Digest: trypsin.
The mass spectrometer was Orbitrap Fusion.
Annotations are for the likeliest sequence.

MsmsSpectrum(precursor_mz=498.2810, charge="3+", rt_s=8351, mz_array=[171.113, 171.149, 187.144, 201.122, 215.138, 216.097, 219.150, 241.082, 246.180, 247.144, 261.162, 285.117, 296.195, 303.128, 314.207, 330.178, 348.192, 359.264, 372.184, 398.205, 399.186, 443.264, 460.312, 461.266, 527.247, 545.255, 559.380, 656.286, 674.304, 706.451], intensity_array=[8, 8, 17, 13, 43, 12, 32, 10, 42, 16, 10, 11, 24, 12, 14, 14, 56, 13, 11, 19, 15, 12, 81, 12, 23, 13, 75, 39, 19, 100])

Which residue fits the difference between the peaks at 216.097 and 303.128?
The match is serine (S): gap 87.031, residue mass 87.032.

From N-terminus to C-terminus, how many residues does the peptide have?
It has 13 residues.

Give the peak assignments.
y2 +VK	246.180
y3 +L	359.264
y4 +T	460.312
y5 +V	559.380
y6 +F	706.451
b2 +QS	216.097
b3 +S	303.128
b5 +LE	545.255
b3-H2O	285.117
b4-H2O	398.205
b4-NH3	399.186
b5-H2O	527.247
b6-H2O	656.286
TL-CO internal	187.144
SL internal	201.122
TL internal	215.138
FV-CO internal	219.150
FV internal	247.144
VTL-H2O internal	296.195
VTL internal	314.207
FVT-H2O internal	330.178
FVT internal	348.192

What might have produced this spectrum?
QSSLEEIFVTLVK
ID confidence: 99%
Also possible: none found

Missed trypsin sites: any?
Count: 0.

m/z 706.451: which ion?
You are looking at y6 at m/z 706.451, which corresponds to the last 6 residues (FVTLVK), charge 1+.

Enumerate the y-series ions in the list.
y2, y3, y4, y5 and y6.

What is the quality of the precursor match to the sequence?
The calculated value is m/z 498.2801, and the resulting error is +1.8 ppm.